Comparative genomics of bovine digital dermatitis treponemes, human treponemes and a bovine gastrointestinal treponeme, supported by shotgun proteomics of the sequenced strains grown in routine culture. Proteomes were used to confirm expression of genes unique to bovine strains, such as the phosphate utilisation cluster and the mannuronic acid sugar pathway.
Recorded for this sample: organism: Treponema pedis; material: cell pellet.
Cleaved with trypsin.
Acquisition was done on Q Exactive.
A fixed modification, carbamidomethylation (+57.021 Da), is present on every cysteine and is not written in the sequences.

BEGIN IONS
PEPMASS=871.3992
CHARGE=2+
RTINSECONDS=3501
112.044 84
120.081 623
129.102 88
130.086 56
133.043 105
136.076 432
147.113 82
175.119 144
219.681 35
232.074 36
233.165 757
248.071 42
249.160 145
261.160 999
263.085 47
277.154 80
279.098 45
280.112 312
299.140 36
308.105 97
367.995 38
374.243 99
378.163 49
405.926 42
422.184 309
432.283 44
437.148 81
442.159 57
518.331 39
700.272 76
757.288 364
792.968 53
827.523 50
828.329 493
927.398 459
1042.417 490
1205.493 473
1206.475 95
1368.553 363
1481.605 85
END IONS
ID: IFLYYDVAGYDCSR (confident)
Molecular formula: C80H112N18O24S
Calculated monoisotopic mass: 1740.7818 Da
Error: +1.2 ppm
Intensity explained: 82%
Cleavages seen: 10 of 13
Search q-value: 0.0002
From protein: FeS assembly protein SufD (sufD, S5ZV01)
Residues: 128-141
Observed mass: 1740.784 Da
Assignments: y1+ (175.119); y3+ (422.184); y5+ (700.272); y6+ (757.288); y7+ (828.329); y8+ (927.398); y9+ (1042.417); y10+ (1205.493); y11+ (1368.553); b2+ (261.160); b3+ (374.243); a2+ (233.165); CS internal (248.071); LY-CO internal (249.160); LY internal (277.154); YD internal (279.098); YDV internal (378.163); YYD internal (442.159); immonium F (120.081); immonium C(cam) (133.043); immonium Y (136.076)